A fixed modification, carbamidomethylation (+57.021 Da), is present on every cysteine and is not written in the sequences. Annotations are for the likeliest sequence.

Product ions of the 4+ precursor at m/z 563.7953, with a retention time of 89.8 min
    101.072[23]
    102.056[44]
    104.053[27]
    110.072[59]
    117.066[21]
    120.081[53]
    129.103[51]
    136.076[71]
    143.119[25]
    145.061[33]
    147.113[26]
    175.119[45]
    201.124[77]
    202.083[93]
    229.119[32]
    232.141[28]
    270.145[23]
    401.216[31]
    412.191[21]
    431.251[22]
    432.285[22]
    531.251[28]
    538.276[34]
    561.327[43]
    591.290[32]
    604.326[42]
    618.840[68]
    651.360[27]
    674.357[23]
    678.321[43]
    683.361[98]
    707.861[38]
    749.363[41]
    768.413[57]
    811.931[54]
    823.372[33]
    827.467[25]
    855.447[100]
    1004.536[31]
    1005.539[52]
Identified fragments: 175.119 (y1 +R), 432.285 (y7^2), 561.327 (y9^2 +EE), 618.840 (y10^2 +D), 683.361 (y11^2 +E), 768.413 (y13^2 +GL), 811.931 (y14^2 +S), 855.447 (y15^2 +S), 202.083 (b2 +SN), 674.357 (y11-H2O^2), 102.056 (imm. E)
Candidates, best first:
1. SNIDISSGLEDEEPKRPLPR - fairly high
Elemental formula: C95H158N28O35
Calculated mass: 2251.1444 Da
Precursor error: +3.4 ppm
Explained intensity: 38%
Cleavages seen: 9 of 19
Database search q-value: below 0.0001
Source protein: Membrane-associated phosphatidylinositol transfer protein 3 (PITPNM3, Q9BZ71)
Species: Homo sapiens
Residues whose order the peaks leave open: S1-N2, I3-I5, G8-L9, P14-P19

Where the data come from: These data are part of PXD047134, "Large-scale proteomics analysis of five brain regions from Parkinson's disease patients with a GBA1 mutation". The sample under study is from Homo sapiens. Recorded for this sample: material: brain tissue; clinical group: idiopathic Parkinson's disease. The protease here was trypsin. Instrument and fragmentation method: Q Exactive HF, HCD.